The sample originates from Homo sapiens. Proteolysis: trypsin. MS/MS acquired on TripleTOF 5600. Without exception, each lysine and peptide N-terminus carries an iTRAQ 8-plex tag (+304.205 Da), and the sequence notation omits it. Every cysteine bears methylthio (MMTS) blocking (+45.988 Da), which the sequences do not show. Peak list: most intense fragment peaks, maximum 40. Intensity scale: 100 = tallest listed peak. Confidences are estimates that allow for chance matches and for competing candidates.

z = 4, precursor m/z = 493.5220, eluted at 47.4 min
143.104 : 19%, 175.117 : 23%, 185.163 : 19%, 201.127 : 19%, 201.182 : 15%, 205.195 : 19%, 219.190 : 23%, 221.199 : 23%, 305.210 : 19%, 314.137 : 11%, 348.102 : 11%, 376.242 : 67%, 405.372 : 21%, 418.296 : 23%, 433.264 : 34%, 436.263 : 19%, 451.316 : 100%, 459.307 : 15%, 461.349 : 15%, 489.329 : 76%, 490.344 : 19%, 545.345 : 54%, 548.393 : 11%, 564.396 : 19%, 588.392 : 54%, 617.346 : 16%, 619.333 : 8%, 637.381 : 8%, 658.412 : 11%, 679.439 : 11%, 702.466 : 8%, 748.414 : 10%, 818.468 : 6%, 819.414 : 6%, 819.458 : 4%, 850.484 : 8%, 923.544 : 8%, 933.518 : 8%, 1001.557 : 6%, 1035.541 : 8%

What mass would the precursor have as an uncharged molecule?
Multiplying (m/z − 1.00728) by 4 gives a neutral mass of 1970.059 Da.

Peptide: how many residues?
12 residues long.

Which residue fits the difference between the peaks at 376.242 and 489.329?
Gap 113.087: leucine or isoleucine (L/I), residue mass 113.084.

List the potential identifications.
AIVICPTDEDLK
Chance of being right: 99%

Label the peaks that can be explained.
305.21: tag ion, 348.10: int CPT, 376.24: b1, 451.32: y1, 489.33: b2, 564.40: y2, 588.39: b3, 679.44: y3, 850.48: b5

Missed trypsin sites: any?
Zero missed sites.

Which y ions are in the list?
y1, y2 and y3.

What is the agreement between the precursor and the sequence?
Theoretical m/z = 493.5242, thus error = -4.5 ppm.